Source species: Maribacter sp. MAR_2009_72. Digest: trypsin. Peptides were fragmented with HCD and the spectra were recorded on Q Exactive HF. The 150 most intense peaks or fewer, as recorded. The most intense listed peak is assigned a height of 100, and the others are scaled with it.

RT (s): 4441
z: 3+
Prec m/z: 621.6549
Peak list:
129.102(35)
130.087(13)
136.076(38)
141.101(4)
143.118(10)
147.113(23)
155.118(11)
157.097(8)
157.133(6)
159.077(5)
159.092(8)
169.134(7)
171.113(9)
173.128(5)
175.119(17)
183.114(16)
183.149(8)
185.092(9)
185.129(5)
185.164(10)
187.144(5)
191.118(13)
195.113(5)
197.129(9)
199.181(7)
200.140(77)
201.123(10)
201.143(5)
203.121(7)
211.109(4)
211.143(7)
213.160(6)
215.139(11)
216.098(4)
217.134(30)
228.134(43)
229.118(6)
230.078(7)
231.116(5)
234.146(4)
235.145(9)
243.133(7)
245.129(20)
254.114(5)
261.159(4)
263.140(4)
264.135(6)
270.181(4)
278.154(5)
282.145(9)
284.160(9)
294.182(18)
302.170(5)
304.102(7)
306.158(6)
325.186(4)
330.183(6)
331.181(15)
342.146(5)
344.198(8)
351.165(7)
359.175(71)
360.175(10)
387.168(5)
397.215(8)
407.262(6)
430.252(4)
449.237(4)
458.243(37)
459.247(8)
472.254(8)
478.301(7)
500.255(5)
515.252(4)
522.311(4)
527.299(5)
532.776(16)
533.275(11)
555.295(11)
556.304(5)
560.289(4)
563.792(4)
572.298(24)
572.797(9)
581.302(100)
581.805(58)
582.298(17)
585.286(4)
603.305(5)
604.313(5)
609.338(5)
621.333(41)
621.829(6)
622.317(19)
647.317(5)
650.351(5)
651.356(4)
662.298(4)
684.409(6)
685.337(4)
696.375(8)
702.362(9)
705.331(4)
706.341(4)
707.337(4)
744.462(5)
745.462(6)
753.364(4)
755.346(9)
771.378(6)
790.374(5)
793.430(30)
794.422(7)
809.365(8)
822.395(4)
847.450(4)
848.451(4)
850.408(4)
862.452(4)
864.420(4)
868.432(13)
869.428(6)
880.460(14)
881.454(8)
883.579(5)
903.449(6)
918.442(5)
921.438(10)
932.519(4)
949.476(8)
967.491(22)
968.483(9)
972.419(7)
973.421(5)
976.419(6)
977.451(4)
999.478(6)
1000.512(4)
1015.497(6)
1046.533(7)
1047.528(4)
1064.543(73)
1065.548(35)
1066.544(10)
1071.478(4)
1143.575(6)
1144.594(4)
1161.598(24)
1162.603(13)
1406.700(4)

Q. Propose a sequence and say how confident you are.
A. NLMVPFPPSSPSMALFK
Assignment confidence: 99%

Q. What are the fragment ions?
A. 581.302 = y11++, 200.140 = a2, 1064.543 = y10, 359.175 = b3, 581.805 = y11++ isotope, 228.134 = b2, 458.243 = b4, 129.102 = y1-H2O, 1065.548 = y10 isotope, 217.134 = internal PF-CO, 793.430 = y7, 572.298 = y11-H2O++, 1161.598 = y11, 147.113 = y1, 967.491 = y9, 245.129 = internal PF, 294.182 = y2, 532.776 = y10++, 331.181 = a3, 880.460 = y8, 130.087 = y1-NH3, 1162.603 = y11 isotope, 555.295 = b5, 533.275 = y10++ isotope, 1066.544 = y10 2nd isotope, 360.175 = b3 isotope, 197.129 = internal VP, 282.145 = internal PPS, 702.362 = b6, 185.092 = internal PS, 572.797 = y11-H2O++ isotope, 459.247 = b4 isotope, 949.476 = y9-H2O, 696.375 = y6, 344.198 = internal LMV, 397.215 = y7++, 157.097 = internal PS-CO, 478.301 = y4, 169.134 = internal VP-CO, 1046.533 = y10-H2O, 203.121 = internal MV-CO, 157.133 = internal AL-CO, 407.262 = y3, 264.135 = internal PPS-H2O, 231.116 = internal MV, 500.255 = internal PSMAL, 609.338 = y5, 342.146 = b3-NH3, 527.299 = a5, 387.168 = internal PSMA, 195.113 = internal PP, 201.143 = a2 isotope, 185.129 = internal AL, 211.109 = b2-NH3, 1047.528 = y10-H2O isotope, 261.159 = internal LF, 862.452 = y8-H2O, 685.337 = b6-NH3

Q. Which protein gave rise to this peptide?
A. BrxA/BrxB family bacilliredoxin (V1I91_19620, A0ABU7IZ80, Maribacter cobaltidurans), residues 87 to 103 (not unique: other genes encoding it, 1).

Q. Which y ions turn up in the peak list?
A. y1, y2, y3, y4, y5, y6, y7, y8, y9, y10 and y11.

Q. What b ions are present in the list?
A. b2, b3, b4, b5 and b6.